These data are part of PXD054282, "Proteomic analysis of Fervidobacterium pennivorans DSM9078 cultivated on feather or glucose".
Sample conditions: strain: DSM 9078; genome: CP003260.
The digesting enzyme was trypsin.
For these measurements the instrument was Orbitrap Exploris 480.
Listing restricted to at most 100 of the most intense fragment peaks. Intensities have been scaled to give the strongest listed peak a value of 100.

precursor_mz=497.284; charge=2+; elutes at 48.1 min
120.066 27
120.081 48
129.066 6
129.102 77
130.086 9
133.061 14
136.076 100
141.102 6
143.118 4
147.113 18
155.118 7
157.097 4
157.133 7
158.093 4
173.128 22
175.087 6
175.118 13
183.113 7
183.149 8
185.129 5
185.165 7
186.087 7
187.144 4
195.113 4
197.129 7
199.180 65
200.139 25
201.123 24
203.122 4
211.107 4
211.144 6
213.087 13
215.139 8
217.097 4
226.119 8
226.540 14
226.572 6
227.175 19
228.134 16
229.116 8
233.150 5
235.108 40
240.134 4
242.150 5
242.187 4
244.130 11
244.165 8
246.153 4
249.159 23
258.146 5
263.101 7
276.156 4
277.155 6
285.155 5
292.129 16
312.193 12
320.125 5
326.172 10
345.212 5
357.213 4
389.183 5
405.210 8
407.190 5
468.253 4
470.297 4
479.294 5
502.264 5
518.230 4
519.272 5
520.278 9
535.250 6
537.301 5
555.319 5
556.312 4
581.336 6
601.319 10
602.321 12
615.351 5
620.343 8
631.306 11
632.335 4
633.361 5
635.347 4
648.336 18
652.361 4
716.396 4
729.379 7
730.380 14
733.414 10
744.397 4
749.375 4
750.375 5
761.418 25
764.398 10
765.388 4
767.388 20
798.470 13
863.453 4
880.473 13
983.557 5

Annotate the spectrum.
147.113: y1 +K
767.388: y6
880.473: y7 +L
227.175: b2 +LL
733.414: b6
129.102: y1-H2O
130.086: y1-NH3
244.130: y2-NH3
407.190: y3-NH3
535.250: y4-H2O
648.336: y5-H2O
749.375: y6-H2O
750.375: y6-NH3
863.453: y7-NH3
199.180: a2
136.076: imm Y

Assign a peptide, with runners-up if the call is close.
LLTIEYNK
Chance of being right: 0.90

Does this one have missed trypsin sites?
No, none.

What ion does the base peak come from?
The m/z 136.076 peak is imm Y, meaning the immonium ion of tyrosine.

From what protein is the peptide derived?
ATP synthase gamma chain (atpG, H9UB86), residues 246 to 253.

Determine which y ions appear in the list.
y1, y6 and y7.